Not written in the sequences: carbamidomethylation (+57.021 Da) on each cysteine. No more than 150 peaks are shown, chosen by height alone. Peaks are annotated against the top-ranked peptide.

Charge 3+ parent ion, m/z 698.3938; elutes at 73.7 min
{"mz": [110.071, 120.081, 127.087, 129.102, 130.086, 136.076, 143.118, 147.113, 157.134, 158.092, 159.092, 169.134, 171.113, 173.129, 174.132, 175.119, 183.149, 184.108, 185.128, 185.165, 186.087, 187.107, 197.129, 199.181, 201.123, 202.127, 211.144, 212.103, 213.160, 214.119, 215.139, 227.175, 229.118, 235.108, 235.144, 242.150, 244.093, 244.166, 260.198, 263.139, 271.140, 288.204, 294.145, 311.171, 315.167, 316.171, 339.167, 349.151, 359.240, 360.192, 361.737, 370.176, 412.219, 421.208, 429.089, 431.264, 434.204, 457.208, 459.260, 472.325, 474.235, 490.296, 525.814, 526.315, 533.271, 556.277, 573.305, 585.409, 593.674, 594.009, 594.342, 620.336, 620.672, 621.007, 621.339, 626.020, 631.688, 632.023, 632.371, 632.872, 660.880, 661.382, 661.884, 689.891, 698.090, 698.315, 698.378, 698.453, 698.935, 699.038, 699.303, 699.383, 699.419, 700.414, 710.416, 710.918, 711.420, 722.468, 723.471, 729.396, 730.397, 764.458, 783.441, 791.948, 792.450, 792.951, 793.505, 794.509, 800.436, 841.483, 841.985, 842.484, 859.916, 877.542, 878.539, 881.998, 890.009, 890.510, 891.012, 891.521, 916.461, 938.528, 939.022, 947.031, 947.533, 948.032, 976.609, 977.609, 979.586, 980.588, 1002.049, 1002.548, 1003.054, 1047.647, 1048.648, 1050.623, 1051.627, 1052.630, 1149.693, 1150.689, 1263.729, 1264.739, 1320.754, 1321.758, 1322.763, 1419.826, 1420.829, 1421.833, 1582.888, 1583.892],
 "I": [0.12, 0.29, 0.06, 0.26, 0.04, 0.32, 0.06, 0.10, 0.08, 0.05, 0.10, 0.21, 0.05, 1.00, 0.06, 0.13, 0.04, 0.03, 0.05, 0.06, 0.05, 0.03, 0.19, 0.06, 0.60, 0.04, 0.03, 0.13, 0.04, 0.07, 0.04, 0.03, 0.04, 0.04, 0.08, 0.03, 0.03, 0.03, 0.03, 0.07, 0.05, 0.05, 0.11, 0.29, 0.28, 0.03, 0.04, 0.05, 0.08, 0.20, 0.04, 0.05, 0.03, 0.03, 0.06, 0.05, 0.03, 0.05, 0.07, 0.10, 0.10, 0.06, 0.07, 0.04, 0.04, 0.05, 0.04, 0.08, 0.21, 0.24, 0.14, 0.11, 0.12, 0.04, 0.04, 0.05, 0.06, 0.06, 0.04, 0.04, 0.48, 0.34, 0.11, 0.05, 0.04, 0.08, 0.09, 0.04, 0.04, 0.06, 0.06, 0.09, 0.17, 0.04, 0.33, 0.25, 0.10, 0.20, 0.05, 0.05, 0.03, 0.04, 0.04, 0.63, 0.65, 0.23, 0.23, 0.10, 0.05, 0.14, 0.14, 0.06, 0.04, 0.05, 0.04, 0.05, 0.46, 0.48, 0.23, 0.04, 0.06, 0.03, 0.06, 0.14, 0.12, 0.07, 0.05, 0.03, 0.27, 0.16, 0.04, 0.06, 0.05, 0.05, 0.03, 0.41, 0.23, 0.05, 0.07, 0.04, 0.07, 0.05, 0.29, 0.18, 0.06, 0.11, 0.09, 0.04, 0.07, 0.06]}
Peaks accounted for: 175.119 y1 +R, 288.204 y2 +L, 359.240 y3 +A, 472.325 y4 +L, 585.409 y5 +I, 722.468 y6 +H, 361.737 y6(2+), 793.505 y7 +A, 979.586 y8 +W, 490.296 y8(2+), 1050.623 y9 +A, 525.814 y9(2+), 1149.693 y10 +V, 1263.729 y11 +N, 632.371 y11(2+), 1320.754 y12 +G, 660.880 y12(2+), 1419.826 y13 +V, 710.416 y13(2+), 1582.888 y14 +Y, 791.948 y14(2+), 841.483 y15(2+) +V, 890.009 y16(2+) +P, 593.674 y16(3+), 947.031 y17(2+) +N, 631.688 y17(3+), 201.123 b2 +TV, 315.167 b3 +N, 412.219 b4 +P, 158.092 y1-NH3, 783.441 y14-NH3(2+), 173.129 a2, 143.118 int VA-CO, 157.134 int LA-CO, 169.134 int PV-CO, 171.113 int VA, 184.108 int NP-CO, 185.128 int LA, 197.129 int PV, 199.181 int IL-CO, 212.103 int NP, 214.119 int VN, 227.175 int IL, 235.144 int VY-CO, 263.139 int VY, 271.140 int VGN, 311.171 int VNP, 360.192 int PVY, 434.204 int YVGN, 459.260 int PVYV, 474.235 int NPVY, 110.071 immonium H, 136.076 immonium Y, 159.092 immonium W, 174.132 a2 isotope, 202.127 b2 isotope, 316.171 b3 isotope, 526.315 y9(2+) isotope, 594.009 y16(3+) isotope, 594.342 y16(3+) 2nd isotope, 632.023 y17(3+) isotope, 632.872 y11(2+) isotope, 661.382 y12(2+) isotope, 661.884 y12(2+) 2nd isotope, 710.918 y13(2+) isotope, 711.420 y13(2+) 2nd isotope, 723.471 y6 isotope, 792.450 y14(2+) isotope, 792.951 y14(2+) 2nd isotope, 794.509 y7 isotope, 841.985 y15(2+) isotope, 842.484 y15(2+) 2nd isotope, 890.510 y16(2+) isotope, 891.012 y16(2+) 2nd isotope, 891.521 y16(2+) 3rd isotope, 947.533 y17(2+) isotope, 948.032 y17(2+) 2nd isotope, 980.588 y8 isotope, 1051.627 y9 isotope, 1052.630 y9 2nd isotope, 1150.689 y10 isotope, 1264.739 y11 isotope, 1321.758 y12 isotope, 1322.763 y12 2nd isotope, 1420.829 y13 isotope, 1421.833 y13 2nd isotope, 1583.892 y14 isotope
Peptide call: TVNPVYVGNVAWAHILALR [0.99]
Molecular formula: C98H153N27O24; Calculated monoisotopic mass: 2092.1582 Da; Share of listed intensity explained: 79%; Bonds covered: 17 of 18; Measured neutral mass: 2092.160 Da

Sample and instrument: Source species: Homo sapiens. The sample: clinical group: histologically normal; time: adult; material: adrenal gland; extract: SDS-PAGE gel protein fractionation; method: gel fractionation, LTQ Orbitrap Velos; fraction: 10. The data were collected using HCD fragmentation.